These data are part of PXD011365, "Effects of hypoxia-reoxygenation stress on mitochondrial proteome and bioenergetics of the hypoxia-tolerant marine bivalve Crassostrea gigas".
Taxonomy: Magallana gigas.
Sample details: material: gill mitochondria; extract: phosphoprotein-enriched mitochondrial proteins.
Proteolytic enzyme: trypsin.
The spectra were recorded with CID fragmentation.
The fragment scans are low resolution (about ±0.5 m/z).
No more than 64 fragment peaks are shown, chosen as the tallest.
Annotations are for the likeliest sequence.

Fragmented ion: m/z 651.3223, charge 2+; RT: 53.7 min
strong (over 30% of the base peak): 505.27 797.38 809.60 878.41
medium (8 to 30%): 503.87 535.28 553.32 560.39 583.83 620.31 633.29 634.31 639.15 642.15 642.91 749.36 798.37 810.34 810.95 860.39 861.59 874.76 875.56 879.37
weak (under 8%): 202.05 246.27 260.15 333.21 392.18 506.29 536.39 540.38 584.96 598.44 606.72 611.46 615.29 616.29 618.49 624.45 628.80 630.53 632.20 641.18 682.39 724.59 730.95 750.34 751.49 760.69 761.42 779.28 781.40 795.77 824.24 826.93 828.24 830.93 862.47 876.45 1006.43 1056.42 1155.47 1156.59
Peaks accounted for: y4 505.27 | b7 797.38 | y7 878.41 | y8^2+ 503.87 | y6 749.36 | precursor-18^2+ 642.15 | b5 553.32 | b7 iso1 798.37 | y5 620.31 | y7 iso1 879.37 | y9^2+ 560.39 | b5-18 535.28 | y7-18 860.39 | b9 1056.42 | y4 iso1 506.29 | y6 iso1 750.34 | b10 1155.47 | b6 682.39 | b7-18 779.28 | y2 246.27 | y8 1006.43 | b10 iso1 1156.59
Peptide: [-17.0265]-QAIKEEDMQVK - firm, 99%
Mods: cyclisation to pyroglutamate on the N-terminus; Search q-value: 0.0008; Measured neutral mass: 1300.630 Da; Stretches of unproven order: Q1-A2, M8-Q9